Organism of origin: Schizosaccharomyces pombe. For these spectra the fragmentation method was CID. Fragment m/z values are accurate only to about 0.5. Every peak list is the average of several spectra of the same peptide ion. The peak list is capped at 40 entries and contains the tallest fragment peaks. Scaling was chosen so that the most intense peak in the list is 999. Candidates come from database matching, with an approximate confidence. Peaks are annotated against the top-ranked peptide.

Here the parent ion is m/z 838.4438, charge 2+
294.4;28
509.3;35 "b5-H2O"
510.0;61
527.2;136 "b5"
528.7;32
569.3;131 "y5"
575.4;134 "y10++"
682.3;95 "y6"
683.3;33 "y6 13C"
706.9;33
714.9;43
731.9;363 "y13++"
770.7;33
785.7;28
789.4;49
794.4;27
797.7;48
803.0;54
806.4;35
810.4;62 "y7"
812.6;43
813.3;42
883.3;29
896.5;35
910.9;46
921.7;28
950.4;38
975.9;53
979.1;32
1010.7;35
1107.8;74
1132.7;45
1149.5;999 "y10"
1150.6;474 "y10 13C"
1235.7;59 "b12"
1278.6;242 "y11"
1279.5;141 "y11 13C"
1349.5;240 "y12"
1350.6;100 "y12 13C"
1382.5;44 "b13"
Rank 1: NVLAEPNQQIGAFFK
Confidence: very strong
Elemental formula: C77H118N20O22
Theoretical neutral mass: 1674.8730 Da
Intensity explained: 77%
Backbone bonds with an ion: 9 of 14